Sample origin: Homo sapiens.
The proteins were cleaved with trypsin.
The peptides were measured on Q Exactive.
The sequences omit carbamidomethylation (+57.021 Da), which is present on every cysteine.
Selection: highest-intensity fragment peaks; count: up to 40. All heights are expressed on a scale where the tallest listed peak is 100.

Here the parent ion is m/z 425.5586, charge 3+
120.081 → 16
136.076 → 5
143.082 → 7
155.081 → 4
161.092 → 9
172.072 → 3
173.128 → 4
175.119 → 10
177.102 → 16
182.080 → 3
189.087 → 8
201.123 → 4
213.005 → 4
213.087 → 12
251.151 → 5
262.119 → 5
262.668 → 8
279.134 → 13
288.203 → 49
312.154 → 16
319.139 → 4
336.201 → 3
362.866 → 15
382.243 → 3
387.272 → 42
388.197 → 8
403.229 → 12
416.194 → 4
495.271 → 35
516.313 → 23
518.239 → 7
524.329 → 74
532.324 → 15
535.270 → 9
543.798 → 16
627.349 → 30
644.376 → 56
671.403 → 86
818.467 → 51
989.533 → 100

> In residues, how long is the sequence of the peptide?
11 residues in total.

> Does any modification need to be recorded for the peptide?
No.

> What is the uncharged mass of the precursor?
(m/z − 1.00728) × 3 = 1273.654 Da.

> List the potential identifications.
STPGNFFHVLR (99%)

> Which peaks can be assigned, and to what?
120.08 = immonium F, 155.08 = internal-PG, 161.09 = a2+, 172.07 = internal-GN, 175.12 = y1+, 189.09 = b2+, 262.12 = internal-NF, 262.67 = y4++, 288.20 = y2+, 319.14 = internal-GNF, 336.20 = y5++, 362.87 = y9+++, 387.27 = y3+, 416.19 = internal-PGNF, 495.27 = y8++, 524.33 = y4+, 543.80 = y9++, 671.40 = y5+, 818.47 = y6+, 989.53 = y8+